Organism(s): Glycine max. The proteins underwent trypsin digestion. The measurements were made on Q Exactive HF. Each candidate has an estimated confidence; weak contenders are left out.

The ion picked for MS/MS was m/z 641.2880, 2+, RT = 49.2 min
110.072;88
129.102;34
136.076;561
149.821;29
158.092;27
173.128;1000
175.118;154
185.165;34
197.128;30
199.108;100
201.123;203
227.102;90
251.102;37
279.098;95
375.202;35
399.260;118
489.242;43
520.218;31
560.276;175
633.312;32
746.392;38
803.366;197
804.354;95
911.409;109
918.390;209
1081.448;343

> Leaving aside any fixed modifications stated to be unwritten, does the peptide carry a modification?
The answer is no.

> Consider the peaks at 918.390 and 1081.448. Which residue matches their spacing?
Observed 163.058, residue mass 163.063, matched to tyrosine (Y).

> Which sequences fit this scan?
1. SIYDNEANAER - 0.99

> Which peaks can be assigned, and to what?
136.076 = immonium Y, 158.092 = y1-NH3, 173.128 = a2, 175.118 = y1, 201.123 = b2, 251.102 = internal YD-CO, 279.098 = internal YD, 375.202 = y3, 489.242 = y4, 560.276 = y5, 803.366 = y7, 918.390 = y8, 1081.448 = y9

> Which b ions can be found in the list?
b2.

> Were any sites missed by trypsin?
Zero.

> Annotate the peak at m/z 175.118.
The peak at m/z 175.118 is assigned to y1, which represents the last residue (R), charge 1+.